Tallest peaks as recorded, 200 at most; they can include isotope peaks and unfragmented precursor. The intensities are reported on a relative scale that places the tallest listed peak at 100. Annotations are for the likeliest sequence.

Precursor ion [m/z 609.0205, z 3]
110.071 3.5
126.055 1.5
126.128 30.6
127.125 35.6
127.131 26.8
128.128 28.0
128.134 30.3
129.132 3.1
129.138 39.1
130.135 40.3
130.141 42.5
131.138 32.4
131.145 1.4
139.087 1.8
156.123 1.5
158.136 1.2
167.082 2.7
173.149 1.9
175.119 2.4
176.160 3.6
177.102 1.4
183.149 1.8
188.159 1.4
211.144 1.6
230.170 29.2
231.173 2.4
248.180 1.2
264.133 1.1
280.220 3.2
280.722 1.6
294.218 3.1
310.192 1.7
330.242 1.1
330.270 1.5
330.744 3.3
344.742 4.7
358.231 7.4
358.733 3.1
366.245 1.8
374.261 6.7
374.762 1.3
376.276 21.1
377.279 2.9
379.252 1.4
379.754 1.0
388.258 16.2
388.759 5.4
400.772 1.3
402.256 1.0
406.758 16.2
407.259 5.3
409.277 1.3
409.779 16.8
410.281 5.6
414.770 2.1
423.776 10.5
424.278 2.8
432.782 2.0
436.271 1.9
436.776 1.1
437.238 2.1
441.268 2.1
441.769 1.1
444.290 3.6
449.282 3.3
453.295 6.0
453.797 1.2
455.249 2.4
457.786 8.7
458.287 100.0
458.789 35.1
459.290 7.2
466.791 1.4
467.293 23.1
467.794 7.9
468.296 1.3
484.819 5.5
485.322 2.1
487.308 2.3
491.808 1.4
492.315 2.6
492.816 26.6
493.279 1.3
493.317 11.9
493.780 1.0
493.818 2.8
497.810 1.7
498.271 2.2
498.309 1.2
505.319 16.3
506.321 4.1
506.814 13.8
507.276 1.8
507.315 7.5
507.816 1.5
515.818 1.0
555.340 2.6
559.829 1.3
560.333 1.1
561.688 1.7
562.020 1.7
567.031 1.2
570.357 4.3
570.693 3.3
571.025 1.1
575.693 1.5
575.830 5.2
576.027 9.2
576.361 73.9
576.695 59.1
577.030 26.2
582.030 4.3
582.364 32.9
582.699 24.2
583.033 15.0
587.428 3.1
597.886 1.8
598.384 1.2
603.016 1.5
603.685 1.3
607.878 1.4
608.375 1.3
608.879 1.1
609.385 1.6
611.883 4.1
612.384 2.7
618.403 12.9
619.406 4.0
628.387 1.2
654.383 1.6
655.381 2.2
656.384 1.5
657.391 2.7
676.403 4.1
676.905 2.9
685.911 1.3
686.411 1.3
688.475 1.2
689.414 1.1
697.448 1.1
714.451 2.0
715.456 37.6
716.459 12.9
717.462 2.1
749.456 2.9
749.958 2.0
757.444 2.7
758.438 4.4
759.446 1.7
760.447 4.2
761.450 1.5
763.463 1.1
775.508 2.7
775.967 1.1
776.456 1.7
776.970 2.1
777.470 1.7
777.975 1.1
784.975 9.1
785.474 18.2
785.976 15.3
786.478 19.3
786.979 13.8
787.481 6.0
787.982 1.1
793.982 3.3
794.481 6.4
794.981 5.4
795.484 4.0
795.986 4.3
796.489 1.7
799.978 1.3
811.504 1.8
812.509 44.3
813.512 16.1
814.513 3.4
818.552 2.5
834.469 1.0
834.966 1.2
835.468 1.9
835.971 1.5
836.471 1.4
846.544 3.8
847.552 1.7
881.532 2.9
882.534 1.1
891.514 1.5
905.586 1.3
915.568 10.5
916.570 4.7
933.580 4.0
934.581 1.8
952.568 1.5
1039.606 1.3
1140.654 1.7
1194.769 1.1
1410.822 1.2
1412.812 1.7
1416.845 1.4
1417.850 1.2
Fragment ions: 376.276 is y1; 505.319 is y2; 618.403 is y3; 715.456 is y4; 358.231 is y4++; 812.509 is y5; 406.758 is y5++; 587.428 is b1; 294.218 is b1++; 688.475 is b2; 344.742 is b2++; 775.508 is b3; 388.258 is b3++; 846.544 is b4; 423.776 is b4++; 507.276 is b5++; 487.308 is y2-H2O; 697.448 is y4-H2O; 881.532 is y6-H3PO4; 441.268 is y6-H3PO4++; 952.568 is y7-H3PO4; 1039.606 is y8-H3PO4; 1140.654 is y9-H3PO4; 379.252 is b3-H2O++; 414.770 is b4-H2O++; 915.568 is b5-H3PO4; 458.287 is b5-H3PO4++; 498.271 is b5-H2O++; 506.814 is b6-H3PO4++; 555.340 is b7-H3PO4++; 611.883 is b8-H3PO4++; 676.403 is b9-H3PO4++; 818.552 is a4; 576.361 is precursor-H3PO4+++; 603.016 is precursor-H2O+++; 183.149 is internal PL-CO; 211.144 is internal PL; 437.238 is internal PPLE; 230.170 is whole tag; 126.128 is tag reporter; 127.125 is tag reporter; 127.131 is tag reporter; 128.128 is tag reporter; 128.134 is tag reporter; 129.132 is tag reporter; 129.138 is tag reporter; 130.135 is tag reporter; 130.141 is tag reporter; 131.138 is tag reporter; 131.145 is tag reporter; 231.173 is whole tag isotope; 358.733 is y4++ isotope; 377.279 is y1 isotope; 379.754 is b3-H2O++ isotope; 388.759 is b3++ isotope; 407.259 is y5++ isotope; 424.278 is b4++ isotope; 441.769 is y6-H3PO4++ isotope; 458.789 is b5-H3PO4++ isotope; 459.290 is b5-H3PO4++ 2nd isotope; 506.321 is y2 isotope; 507.315 is b6-H3PO4++ isotope; 507.816 is b6-H3PO4++ 2nd isotope; 576.695 is precursor-H3PO4+++ isotope; 577.030 is precursor-H3PO4+++ 2nd isotope; 612.384 is b8-H3PO4++ isotope; 619.406 is y3 isotope; 676.905 is b9-H3PO4++ isotope; 716.459 is y4 isotope; 717.462 is y4 2nd isotope; 813.512 is y5 isotope; 814.513 is y5 2nd isotope; 847.552 is b4 isotope; 882.534 is y6-H3PO4 isotope; 916.570 is b5-H3PO4 isotope
Proposed peptides:
  (tmt)-K(tmt)TSAS(ph)PPLEK(tmt) (very strong)
Mods: a TMT 6/10/11-plex tag on the N-terminus, a TMT 6/10/11-plex tag on K1, phosphorylation on S5 and a TMT 6/10/11-plex tag on K10
Precursor error: +1.7 ppm
Intensity explained: 67%
Cleavages seen: 9 of 9
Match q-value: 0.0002
Precursor neutral mass: 1824.040 Da

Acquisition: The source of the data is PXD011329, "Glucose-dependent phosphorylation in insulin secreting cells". The sample was sourced from Rattus norvegicus. Sample conditions: strain: INS-1E; material: cell lysate; medium: Krebs-Ringer bicarbonate HEPES buffer; extract: TiO2 phosphopeptide-enriched; multiplexed conditions: high glucose 16.7 mM and low glucose 2.5 mM at 5, 30 and 60 min. Proteins were proteolysed with trypsin. The mass spectrometer was LTQ Orbitrap Elite.